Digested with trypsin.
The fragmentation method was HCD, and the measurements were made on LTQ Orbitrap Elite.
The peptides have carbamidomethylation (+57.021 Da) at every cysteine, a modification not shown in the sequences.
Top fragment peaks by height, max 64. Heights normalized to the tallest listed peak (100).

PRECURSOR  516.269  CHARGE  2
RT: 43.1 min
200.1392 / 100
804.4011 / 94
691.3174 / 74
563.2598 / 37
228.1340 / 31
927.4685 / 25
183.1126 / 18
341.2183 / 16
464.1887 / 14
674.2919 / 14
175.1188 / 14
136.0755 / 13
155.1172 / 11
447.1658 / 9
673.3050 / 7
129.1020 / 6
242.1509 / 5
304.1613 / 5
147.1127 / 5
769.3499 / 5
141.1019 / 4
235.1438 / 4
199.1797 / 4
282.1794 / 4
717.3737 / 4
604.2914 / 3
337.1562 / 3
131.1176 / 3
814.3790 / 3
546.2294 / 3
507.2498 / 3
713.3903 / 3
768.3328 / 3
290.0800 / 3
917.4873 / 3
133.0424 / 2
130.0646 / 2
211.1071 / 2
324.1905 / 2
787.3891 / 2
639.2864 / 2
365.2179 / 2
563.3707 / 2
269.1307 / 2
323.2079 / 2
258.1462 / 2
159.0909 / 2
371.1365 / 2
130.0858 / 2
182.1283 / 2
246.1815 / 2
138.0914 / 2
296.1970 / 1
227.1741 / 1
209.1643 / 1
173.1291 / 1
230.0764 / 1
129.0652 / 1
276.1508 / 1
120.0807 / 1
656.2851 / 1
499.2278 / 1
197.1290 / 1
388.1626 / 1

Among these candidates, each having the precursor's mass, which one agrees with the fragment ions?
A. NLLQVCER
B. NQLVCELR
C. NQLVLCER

A - NLLQVCER. Matching b and y ions: 9 for A, 2 for B and 4 for C.

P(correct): 99%
Fragment assignments:
m/z 133.04: imm(C(cam))
m/z 175.12: y1
m/z 199.18: int LL-CO
m/z 200.14: a2
m/z 211.11: b2-NH3
m/z 227.17: int LL
m/z 228.13: b2
m/z 242.15: int LQ
m/z 290.08: int CE
m/z 304.16: y2
m/z 323.21: b3-H2O
m/z 324.19: b3-NH3
m/z 337.16: y5-H2O^2
m/z 341.22: b3
m/z 388.16: int QVC
m/z 447.17: y3-NH3
m/z 464.19: y3
m/z 546.23: y4-NH3
m/z 563.26: y4
m/z 673.31: y5-H2O
m/z 674.29: y5-NH3
m/z 691.32: y5
m/z 804.40: y6
m/z 917.49: y7